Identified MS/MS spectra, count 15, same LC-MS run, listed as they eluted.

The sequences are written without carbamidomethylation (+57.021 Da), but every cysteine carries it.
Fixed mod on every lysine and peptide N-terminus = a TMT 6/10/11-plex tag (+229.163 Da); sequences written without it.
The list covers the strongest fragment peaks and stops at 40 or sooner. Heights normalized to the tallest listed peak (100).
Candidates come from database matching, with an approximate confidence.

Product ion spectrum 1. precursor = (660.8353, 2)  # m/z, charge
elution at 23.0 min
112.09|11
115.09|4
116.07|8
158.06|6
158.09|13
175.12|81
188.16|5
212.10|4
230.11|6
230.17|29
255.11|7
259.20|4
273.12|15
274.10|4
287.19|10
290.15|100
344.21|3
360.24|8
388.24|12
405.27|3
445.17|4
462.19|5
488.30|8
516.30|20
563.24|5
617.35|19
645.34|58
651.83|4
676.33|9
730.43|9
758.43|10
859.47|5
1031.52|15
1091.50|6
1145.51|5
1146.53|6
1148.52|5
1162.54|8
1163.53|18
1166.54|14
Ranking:
#1 GTQEITGDDR [0.99]
Assigned peaks:
112.09 imm(R-NH3)
158.09 y1-NH3
175.12 y1
212.10 internal-TQ-H2O
230.11 internal-TQ
230.17 cleaved tag
259.20 a1
273.12 y2-NH3
274.10 internal-TGD
287.19 b1
290.15 y2
360.24 a2
388.24 b2
445.17 y4-NH3
462.19 y4
488.30 a3
516.30 b3
563.24 y5
617.35 a4
645.34 b4
651.83 precursor-H2O(2+)
676.33 y6
730.43 a5
758.43 b5
859.47 b6
1031.52 b8

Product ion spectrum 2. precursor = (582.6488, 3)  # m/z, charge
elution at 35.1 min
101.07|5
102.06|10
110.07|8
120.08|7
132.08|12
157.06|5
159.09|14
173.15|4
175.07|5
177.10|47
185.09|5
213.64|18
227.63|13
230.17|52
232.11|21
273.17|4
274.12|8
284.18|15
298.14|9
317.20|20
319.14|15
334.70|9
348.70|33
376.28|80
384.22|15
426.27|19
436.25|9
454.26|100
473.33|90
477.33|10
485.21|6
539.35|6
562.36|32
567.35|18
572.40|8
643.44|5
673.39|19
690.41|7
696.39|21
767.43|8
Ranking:
#1 SHLEASSDQWK [0.99]
Assigned peaks:
101.07 imm(Q)
102.06 imm(E)
110.07 imm(H)
157.06 internal-SS-H2O
159.09 imm(W)
175.07 internal-SS
227.63 b2(2+)
230.17 cleaved tag
273.17 y2-NH3(2+)
284.18 b3(2+)
317.20 b1
348.70 b4(2+)
376.28 y1
384.22 b5(2+)
426.27 a2
436.25 b2-H2O
454.26 b2
539.35 a3
562.36 y2
567.35 b3
673.39 y3-NH3
690.41 y3
696.39 b4
767.43 b5

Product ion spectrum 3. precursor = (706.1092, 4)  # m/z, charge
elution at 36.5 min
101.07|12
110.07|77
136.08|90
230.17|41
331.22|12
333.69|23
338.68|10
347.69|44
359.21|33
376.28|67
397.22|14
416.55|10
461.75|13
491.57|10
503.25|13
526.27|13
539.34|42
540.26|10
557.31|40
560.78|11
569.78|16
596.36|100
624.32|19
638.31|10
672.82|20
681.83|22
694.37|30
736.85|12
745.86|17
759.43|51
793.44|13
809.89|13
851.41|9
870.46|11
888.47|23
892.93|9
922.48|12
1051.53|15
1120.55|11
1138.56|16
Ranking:
#1 EPTHVEESHSQQTTLEYGYK [0.99]
Assigned peaks:
101.07 imm(Q)
110.07 imm(H)
136.08 imm(Y)
230.17 cleaved tag
331.22 a1
338.68 b4-H2O(2+)
347.69 b4(2+)
359.21 b1
376.28 y1
397.22 b5(2+)
461.75 b6(2+)
526.27 b7(2+)
539.34 y2
540.26 b12(3+)
557.31 b3
560.78 b8-H2O(2+)
569.78 b8(2+)
596.36 y3
638.31 b9(2+)
672.82 b10-H2O(2+)
681.83 b10(2+)
694.37 b4
736.85 b11-H2O(2+)
745.86 b11(2+)
759.43 y4
793.44 b5
809.89 b12(2+)
851.41 b13-H2O(2+)
870.46 y5-H2O
888.47 y5
922.48 b6
1051.53 b7
1120.55 b8-H2O
1138.56 b8

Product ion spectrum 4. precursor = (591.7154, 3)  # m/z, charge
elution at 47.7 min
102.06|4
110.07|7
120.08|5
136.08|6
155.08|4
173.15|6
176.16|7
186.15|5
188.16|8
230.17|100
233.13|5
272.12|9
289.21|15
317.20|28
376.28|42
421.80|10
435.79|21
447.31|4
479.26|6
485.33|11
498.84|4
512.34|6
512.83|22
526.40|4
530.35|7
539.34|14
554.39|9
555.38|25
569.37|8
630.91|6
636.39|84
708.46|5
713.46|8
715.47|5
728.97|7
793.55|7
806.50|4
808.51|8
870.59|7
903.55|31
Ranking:
#1 SPVKPGIPYK [0.99]
Assigned peaks:
136.08 imm(Y)
155.08 internal-PG
230.17 cleaved tag
289.21 a1
317.20 b1
376.28 y1
435.79 b4(2+)
485.33 a3
512.34 internal-KPG
512.83 b6(2+)
539.34 y2
554.39 internal-PVK
569.37 b7(2+)
630.91 y7(2+)
636.39 y3
708.46 internal-PVKPG
728.97 y9(2+)
806.50 y5
870.59 b4
903.55 y6

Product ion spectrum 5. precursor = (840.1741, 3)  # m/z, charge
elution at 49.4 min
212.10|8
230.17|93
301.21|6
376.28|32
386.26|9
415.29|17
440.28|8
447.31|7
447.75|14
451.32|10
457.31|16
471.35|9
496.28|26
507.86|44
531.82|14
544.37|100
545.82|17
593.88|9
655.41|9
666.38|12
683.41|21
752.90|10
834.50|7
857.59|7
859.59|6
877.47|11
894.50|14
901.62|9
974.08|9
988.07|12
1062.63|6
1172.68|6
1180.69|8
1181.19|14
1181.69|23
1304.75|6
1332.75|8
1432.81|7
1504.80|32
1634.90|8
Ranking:
#1 ARPEPNPVIEGDLKPAK [0.99]
Assigned peaks:
212.10 internal-PN
230.17 cleaved tag
301.21 b1
376.28 y1
440.28 b2-NH3
447.31 y2
447.75 b6(2+)
451.32 y4(2+)
457.31 b2
471.35 internal-LK
496.28 b7(2+)
507.86 y5(2+)
544.37 y3
545.82 b8(2+)
593.88 y7(2+)
655.41 a4
666.38 b4-NH3
683.41 b4
752.90 b12(2+)
834.50 precursor-NH3(3+)
877.47 b6-NH3
894.50 b6
901.62 y4
974.08 y14-H2O(2+)
988.07 b14(2+)
1304.75 a10
1332.75 b10
1504.80 b12

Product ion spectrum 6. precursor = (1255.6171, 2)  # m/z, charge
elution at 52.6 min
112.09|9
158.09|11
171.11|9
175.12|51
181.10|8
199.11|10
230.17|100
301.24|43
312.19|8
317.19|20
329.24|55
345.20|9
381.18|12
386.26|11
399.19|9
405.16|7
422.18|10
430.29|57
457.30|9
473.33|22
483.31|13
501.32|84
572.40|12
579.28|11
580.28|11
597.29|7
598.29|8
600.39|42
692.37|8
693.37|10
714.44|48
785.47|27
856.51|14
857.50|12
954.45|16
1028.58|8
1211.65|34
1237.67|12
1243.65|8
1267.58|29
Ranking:
#1 VTAVNAAGNSEPSEASNFISCR [0.99]
Assigned peaks:
112.09 imm(R-NH3)
158.09 y1-NH3
171.11 internal-AV
175.12 y1
230.17 cleaved tag
301.24 a1
329.24 b1
405.16 y3-NH3
422.18 y3
430.29 b2
473.33 a3
483.31 b3-H2O
501.32 b3
572.40 a4
600.39 b4
714.44 b5
785.47 b6
856.51 b7
954.45 y8
1243.65 b11
1267.58 y11

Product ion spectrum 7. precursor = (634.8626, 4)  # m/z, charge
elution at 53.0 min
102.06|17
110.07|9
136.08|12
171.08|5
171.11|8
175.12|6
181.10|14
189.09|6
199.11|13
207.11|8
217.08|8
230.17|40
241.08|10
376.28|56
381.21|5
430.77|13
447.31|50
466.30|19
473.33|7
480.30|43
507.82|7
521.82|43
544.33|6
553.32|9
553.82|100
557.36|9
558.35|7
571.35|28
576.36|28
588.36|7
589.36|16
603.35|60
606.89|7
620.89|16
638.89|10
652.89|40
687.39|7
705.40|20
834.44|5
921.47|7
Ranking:
#1 KGESVM(+15.99)VVPTLSEEEAK [0.99]
Assigned peaks:
102.06 imm(E)
171.11 internal-PT-CO
181.10 internal-PT-H2O
189.09 internal-ES-CO
199.11 internal-PT
217.08 internal-ES
230.17 cleaved tag
376.28 y1
430.77 b4(2+)
447.31 y2
480.30 b5(2+)
553.82 b6(2+)
558.35 y3-H2O
576.36 y3
603.35 b7(2+)
652.89 b8(2+)
687.39 y4-H2O
705.40 y4
834.44 y5
921.47 y6

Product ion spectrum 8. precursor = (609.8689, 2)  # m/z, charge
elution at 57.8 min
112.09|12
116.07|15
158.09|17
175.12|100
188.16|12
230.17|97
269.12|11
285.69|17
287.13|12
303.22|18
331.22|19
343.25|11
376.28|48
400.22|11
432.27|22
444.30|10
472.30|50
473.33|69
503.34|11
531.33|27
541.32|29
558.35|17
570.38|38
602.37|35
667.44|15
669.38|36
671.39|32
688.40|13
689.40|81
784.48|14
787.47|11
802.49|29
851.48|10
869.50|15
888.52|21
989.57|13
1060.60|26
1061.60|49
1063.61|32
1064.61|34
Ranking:
#1 TTVASLLER [0.99]
Assigned peaks:
112.09 imm(R-NH3)
158.09 y1-NH3
175.12 y1
230.17 cleaved tag
287.13 y2-NH3
303.22 a1
331.22 b1
400.22 y3-NH3
432.27 b2
503.34 a3
531.33 b3
602.37 b4
671.39 b5-H2O
688.40 y6
689.40 b5
784.48 b6-H2O
787.47 y7
802.49 b6
888.52 y8

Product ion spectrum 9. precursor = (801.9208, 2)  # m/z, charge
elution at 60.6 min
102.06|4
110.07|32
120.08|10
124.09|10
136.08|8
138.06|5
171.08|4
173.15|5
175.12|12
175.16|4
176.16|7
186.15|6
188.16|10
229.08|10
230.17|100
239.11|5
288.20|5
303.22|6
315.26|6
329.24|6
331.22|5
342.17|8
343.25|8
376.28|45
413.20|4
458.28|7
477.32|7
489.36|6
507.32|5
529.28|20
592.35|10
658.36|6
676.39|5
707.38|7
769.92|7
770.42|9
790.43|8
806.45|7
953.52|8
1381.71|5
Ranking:
#1 TM(+15.99)DIFNEMK [0.90]
Assigned peaks:
102.06 imm(E)
120.08 imm(F)
230.17 cleaved tag
303.22 a1
331.22 b1
376.28 y1
507.32 y2
529.28 b3-CH4SO
769.92 precursor-CH4SO(2+)
770.42 precursor-CH4SO(2+)+i

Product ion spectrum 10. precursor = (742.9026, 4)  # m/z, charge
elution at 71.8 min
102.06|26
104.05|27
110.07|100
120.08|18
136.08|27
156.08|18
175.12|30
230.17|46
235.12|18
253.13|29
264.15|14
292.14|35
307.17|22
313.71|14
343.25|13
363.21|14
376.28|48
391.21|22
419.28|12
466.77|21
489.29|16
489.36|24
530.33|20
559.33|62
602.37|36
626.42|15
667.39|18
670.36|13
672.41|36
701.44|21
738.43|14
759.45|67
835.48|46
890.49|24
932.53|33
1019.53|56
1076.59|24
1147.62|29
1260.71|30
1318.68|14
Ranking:
#1 ISEISMEVAEPGHVLAGSPPAHLIER [0.99]
Assigned peaks:
102.06 imm(E)
104.05 imm(M)
110.07 imm(H)
175.12 y1
230.17 cleaved tag
292.14 internal-PGH
343.25 b1
391.21 internal-PGHV
466.77 y8(2+)
530.33 y4
559.33 b3
667.39 y5
672.41 b4
738.43 y6
759.45 b5
835.48 y7
890.49 b6
932.53 y8
1019.53 b7
1076.59 y10
1147.62 y11
1260.71 y12
1318.68 b10

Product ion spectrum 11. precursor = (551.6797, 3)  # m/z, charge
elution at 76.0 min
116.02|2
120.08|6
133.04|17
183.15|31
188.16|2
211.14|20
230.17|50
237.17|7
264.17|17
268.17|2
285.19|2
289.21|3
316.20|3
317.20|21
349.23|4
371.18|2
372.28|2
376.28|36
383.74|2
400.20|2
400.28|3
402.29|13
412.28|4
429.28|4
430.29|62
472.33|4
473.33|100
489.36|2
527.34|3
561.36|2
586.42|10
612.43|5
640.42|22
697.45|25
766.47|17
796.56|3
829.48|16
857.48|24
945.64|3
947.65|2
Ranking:
#1 SIPLGCPLLPK [0.99]
Assigned peaks:
133.04 imm(C(cam))
183.15 internal-IP-CO
211.14 internal-IP
230.17 cleaved tag
237.17 y2(2+)
268.17 internal-PLG
289.21 a1
317.20 b1
371.18 internal-CPL
376.28 y1
402.29 a2
412.28 b2-H2O
430.29 b2
473.33 y2
527.34 b3
586.42 y3
612.43 a4
640.42 b4
697.45 b5
796.56 y5
829.48 a6
857.48 b6

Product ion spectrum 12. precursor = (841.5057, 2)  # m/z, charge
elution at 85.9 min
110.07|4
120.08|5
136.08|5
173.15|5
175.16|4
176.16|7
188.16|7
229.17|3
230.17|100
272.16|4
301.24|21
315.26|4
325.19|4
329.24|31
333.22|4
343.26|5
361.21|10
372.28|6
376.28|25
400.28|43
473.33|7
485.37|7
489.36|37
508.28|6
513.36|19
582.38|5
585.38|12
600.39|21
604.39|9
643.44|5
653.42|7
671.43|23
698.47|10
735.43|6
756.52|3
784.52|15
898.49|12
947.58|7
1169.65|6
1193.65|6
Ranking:
#1 VAISAIYMDLK [0.99]
Assigned peaks:
136.08 imm(Y)
230.17 cleaved tag
272.16 internal-AIS
301.24 a1
329.24 b1
372.28 a2
376.28 y1
400.28 b2
485.37 a3
489.36 y2
513.36 b3
582.38 b4-H2O
600.39 b4
604.39 y3
643.44 a5
653.42 b5-H2O
671.43 b5
735.43 y4
756.52 a6
784.52 b6
898.49 y5
947.58 b7
1169.65 y8
1193.65 b9

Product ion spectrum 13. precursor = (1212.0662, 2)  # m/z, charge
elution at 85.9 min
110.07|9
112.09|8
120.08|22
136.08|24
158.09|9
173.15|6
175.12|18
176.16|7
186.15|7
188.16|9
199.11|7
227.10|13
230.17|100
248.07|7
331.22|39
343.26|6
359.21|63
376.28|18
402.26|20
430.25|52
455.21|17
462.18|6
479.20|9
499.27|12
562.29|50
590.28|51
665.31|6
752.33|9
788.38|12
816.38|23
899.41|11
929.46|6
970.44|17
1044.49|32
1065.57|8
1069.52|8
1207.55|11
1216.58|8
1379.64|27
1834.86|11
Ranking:
#1 EACPELDYFVAFSSVSCGR [0.99]
Assigned peaks:
112.09 imm(R-NH3)
120.08 imm(F)
136.08 imm(Y)
158.09 y1-NH3
175.12 y1
199.11 internal-PE-CO
227.10 internal-PE
230.17 cleaved tag
248.07 internal-SC
331.22 a1
359.21 b1
402.26 a2
430.25 b2
455.21 internal-PELD
462.18 y4-NH3
479.20 y4
562.29 a3
590.28 b3
665.31 y6
752.33 y7
788.38 a5
816.38 b5
899.41 y8
929.46 b6
970.44 y9
1044.49 b7
1069.52 y10
1207.55 b8
1216.58 y11
1379.64 y12

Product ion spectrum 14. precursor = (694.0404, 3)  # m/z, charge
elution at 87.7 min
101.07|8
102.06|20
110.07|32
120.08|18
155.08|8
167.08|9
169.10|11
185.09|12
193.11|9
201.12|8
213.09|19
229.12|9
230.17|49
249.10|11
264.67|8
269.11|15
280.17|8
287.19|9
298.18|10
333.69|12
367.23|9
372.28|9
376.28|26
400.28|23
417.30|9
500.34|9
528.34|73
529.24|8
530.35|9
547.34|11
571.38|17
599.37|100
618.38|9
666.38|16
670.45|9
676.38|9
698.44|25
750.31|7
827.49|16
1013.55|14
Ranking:
#1 GLQAVEADPSLLQHMLE [0.99]
Assigned peaks:
101.07 imm(Q)
102.06 imm(E)
110.07 imm(H)
167.08 internal-PS-H2O
185.09 internal-PS
201.12 internal-SL
213.09 internal-DP
229.12 internal-VE
230.17 cleaved tag
269.11 internal-HM
280.17 internal-PSL-H2O
287.19 b1
298.18 internal-PSL
372.28 a2
400.28 b2
500.34 a3
528.34 b3
529.24 y4
571.38 a4
599.37 b4
670.45 a5
676.38 internal-PSLLQH
698.44 b5
827.49 b6
1013.55 b8

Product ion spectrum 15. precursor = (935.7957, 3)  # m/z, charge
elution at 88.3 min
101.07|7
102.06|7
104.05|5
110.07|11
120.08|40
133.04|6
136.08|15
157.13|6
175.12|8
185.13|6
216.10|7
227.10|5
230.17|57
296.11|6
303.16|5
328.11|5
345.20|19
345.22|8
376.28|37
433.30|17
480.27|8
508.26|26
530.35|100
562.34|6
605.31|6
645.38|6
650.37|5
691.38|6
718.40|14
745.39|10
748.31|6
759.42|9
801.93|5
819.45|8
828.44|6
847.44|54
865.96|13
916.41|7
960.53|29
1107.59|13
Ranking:
#1 DYPLELFMSQCYGNVNDPGK [0.99]
Assigned peaks:
101.07 imm(Q)
102.06 imm(E)
104.05 imm(M)
120.08 imm(F)
133.04 imm(C(cam))
136.08 imm(Y)
216.10 internal-SQ
230.17 cleaved tag
345.20 b1
376.28 y1
433.30 y2
480.27 a2
508.26 b2
530.35 y3
605.31 b3
645.38 y4
718.40 b4
759.42 y5
819.45 a5
847.44 b5
960.53 b6
1107.59 b7

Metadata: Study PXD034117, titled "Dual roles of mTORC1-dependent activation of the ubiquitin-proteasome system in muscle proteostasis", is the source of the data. Derived from Mus musculus. The sample: material: skeletal muscle. Peptides were produced with trypsin as the protease. MS used: Q Exactive HF.